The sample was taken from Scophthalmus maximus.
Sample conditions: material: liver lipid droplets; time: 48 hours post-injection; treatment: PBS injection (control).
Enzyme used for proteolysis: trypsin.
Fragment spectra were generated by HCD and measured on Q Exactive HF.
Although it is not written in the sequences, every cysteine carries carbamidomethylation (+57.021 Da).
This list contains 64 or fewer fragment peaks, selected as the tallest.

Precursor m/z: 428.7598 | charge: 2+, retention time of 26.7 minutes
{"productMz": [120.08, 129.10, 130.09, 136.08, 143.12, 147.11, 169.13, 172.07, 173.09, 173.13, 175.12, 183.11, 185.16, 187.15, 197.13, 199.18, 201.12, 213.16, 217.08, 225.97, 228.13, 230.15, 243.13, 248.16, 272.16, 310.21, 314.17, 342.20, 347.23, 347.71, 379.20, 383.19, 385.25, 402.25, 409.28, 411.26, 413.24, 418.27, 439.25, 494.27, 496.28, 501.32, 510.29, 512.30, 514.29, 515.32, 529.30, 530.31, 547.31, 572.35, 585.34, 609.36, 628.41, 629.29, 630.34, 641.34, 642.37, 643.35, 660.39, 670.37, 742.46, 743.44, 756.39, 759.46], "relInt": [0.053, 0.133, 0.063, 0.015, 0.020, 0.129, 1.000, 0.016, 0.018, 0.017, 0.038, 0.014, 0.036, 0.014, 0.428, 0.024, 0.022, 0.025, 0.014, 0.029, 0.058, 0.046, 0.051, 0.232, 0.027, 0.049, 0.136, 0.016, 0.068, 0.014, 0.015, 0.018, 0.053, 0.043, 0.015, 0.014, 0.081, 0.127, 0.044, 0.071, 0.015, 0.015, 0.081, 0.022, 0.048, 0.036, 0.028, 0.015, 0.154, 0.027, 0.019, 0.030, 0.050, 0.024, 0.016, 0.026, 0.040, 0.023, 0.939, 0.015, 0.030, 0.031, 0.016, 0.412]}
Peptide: PVLEAVTK [99%]
Modifications: none | Chemical formula: C39H69N9O12 | Calculated mass: 855.5066 Da | Intensity explained: 80% | Bonds covered: 7 of 7 | Precursor neutral mass: 855.505 Da | Specificity: one end was not made by the enzyme
Annotated peaks: 147.11 [y1 +K]; 248.16 [y2 +T]; 418.27 [y4 +AV]; 547.31 [y5 +E]; 660.39 [y6 +L]; 759.46 [y7 +V]; 197.13 [b2 +PV]; 310.21 [b3 +L]; 439.25 [b4 +E]; 510.29 [b5 +A]; 609.36 [b6 +V]; 129.10 [y1-H2O]; 130.09 [y1-NH3]; 230.15 [y2-H2O]; 201.12 [y4-NH3++]; 529.30 [y5-H2O]; 169.13 [a2]; 411.26 [a4]; 185.16 [internal VL-CO]; 213.16 [internal VL]; 243.13 [internal LE]; 272.16 [internal AVT]; 314.17 [internal LEA]; 342.20 [internal VLE]; 413.24 [internal VLEA]